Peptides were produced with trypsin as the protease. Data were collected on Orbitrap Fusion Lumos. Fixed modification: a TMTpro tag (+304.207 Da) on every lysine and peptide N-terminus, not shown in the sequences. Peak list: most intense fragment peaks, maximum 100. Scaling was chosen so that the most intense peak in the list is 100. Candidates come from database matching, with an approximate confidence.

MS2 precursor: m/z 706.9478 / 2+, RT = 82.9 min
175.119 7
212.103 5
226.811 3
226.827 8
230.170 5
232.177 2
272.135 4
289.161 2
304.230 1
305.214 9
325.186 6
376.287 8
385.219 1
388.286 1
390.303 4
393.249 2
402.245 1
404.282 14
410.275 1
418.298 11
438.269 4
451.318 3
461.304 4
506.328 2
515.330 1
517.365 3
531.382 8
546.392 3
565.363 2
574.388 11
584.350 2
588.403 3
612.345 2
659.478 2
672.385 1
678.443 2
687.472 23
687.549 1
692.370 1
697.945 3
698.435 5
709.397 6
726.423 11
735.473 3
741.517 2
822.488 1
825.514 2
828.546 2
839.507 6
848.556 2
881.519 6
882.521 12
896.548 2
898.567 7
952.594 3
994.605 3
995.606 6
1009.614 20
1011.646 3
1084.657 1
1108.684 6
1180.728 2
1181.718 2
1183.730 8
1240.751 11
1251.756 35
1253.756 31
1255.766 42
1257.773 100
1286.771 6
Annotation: 687.472 (b4), 1009.614 (y9), 404.282 (b1), 726.423 (y6), 574.388 (b3), 305.214 (tag ion), 376.287 (a1), 175.119 (y1), 898.567 (b6), 709.397 (y6-17), 839.507 (y7), 325.186 (internal LPN), 698.435 (precursor-17(2+)), 272.135 (y2-17), 461.304 (b2), 438.269 (internal LLPN), 1011.646 (b7), 952.594 (y8), 697.945 (precursor-18(2+)), 546.392 (a3), 612.345 (y5-17), 659.478 (a4), 289.161 (y2), 822.488 (y7-17), 402.245 (y3), 515.330 (y4), 385.219 (y3-17)
Assignment: VGLLPNLINR (confidence 0.99)
Modifications: only the fixed ones
Formula: C58[13C]7H114N16[15N]2O16
Calculated mass: 1411.8836 Da
Error: -1.8 ppm
Matched intensity: 32%
Backbone bonds with an ion: 8 of 9
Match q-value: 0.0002
Order not shown by the fragments: P5-N6
Further peaks fit a co-eluting peptide: VIAFLNK (2+, m/z 706.96): 451.318 (y1), 517.365 (b2), 565.363 (y2), 588.403 (b3), 678.443 (y3), 735.473 (b4), 825.514 (y4), 848.556 (b5), 896.548 (y5)